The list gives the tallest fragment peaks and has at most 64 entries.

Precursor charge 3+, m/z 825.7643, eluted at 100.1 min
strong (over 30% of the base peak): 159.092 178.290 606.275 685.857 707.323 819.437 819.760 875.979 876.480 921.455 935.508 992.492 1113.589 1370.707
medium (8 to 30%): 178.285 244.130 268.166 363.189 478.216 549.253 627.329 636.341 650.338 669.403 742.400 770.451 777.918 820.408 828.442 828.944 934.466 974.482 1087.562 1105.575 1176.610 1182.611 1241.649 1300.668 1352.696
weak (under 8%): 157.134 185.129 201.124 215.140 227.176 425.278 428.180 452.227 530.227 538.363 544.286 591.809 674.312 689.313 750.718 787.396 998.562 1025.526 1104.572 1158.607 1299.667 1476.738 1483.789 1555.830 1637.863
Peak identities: y3 +SEK = 363.189, y4 +D = 478.216, y5 +A = 549.253, y6 +G = 606.275, y7 +T = 707.323, y8 +I = 820.408, y9 +T = 921.455, y10 +A = 992.492, y11 +L = 1105.575, y12 +A = 1176.610, b4 = 425.278, b5 +L = 538.363, b6 +M = 669.403, b7 +T = 770.451, b9 +LD = 998.562, b10 +D = 1113.589, b11 +W = 1299.667, b12 +A = 1370.707, b13 +L = 1483.789, y7-H2O = 689.313, y9-H2O++ = 452.227, y10-H2O = 974.482, y11-H2O = 1087.562, y11-H2O++ = 544.286, y12-H2O = 1158.607, b12-H2O = 1352.696, b15-H2O = 1637.863, precursor-H2O+++ = 819.760, int. AL-CO = 157.134, int. AL = 185.129, int. LT = 215.140, int. LDDW = 530.227, imm. W = 159.092, b11 M+1 = 1300.668
Leading candidate: LPLTLMTLDDWALATITGADSEK
Confidence: good
Mods: none
Chemical formula: C110H179N25O37S
Calculated mass: 2474.2614 Da
Precursor error: +3.9 ppm
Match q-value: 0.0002
Protein: tRNA-modifying protein YgfZ (ygfZ, Q8XD41)
Protein positions: 17-39
Residues whose order the peaks leave open: L1-T4, L8-D9, S21-K23

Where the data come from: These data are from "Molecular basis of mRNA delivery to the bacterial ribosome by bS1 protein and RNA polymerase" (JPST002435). The sample analysed here came from Escherichia coli. Conditions of this sample: fraction: peptide SEC fraction 7. The peptides come from proteins digested with trypsin. Fragmentation: HCD; instrument: Orbitrap Fusion Lumos.